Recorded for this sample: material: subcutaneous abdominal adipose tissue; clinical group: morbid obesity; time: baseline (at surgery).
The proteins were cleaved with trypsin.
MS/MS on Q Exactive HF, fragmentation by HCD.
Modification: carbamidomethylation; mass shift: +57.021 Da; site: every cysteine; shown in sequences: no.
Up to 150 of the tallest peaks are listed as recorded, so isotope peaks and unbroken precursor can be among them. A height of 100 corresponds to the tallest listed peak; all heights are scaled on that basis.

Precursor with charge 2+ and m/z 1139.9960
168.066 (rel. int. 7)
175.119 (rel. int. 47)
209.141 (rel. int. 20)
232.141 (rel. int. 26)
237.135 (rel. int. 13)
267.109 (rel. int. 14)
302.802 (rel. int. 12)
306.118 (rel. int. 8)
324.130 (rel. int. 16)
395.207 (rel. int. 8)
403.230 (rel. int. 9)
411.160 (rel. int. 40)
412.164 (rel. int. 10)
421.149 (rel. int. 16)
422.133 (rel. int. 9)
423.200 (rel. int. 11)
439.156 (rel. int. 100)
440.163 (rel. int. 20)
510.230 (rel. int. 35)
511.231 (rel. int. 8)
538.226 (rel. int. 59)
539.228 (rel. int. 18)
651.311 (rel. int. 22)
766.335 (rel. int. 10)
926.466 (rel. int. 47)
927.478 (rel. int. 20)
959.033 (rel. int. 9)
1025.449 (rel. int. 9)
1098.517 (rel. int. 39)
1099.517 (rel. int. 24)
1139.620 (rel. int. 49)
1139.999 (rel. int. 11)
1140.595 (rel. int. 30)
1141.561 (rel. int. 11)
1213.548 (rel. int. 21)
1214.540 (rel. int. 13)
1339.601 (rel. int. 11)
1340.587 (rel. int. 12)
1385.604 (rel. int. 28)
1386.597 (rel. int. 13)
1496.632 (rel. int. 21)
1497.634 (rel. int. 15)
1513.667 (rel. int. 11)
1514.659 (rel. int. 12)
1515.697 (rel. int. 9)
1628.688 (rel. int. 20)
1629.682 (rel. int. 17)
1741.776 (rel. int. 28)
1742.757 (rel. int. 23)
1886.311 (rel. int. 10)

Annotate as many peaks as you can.
y1 +R (175.119); y3 +ID (403.230); y7 (926.466); y9 +GD (1098.517); y10 +D (1213.548); y12 +GD (1385.604); y13 +Q (1513.667); y14 +D (1628.688); y15 +I (1741.776); b4 (439.156); b5 +V (538.226); b6 +I (651.311); b7 +D (766.335); y13-17 (1496.632); b4-18 (421.149); a4 (411.160); a5 (510.230); p(2+) (1139.999); int HV-28 (209.141); int HV (237.135); int EH (267.109); int GEH-18 (306.118); int GEH (324.130); int GEHV (423.200); a4 isotope (412.164); b4 isotope (440.163); a5 isotope (511.231); b5 isotope (539.228); y9 isotope (1099.517); y12 isotope (1386.597); y13-17 isotope (1497.634); y13 isotope (1514.659); y14 isotope (1629.682)

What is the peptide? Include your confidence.
DGEHVIDQGDDGDNFYVIDR [99%]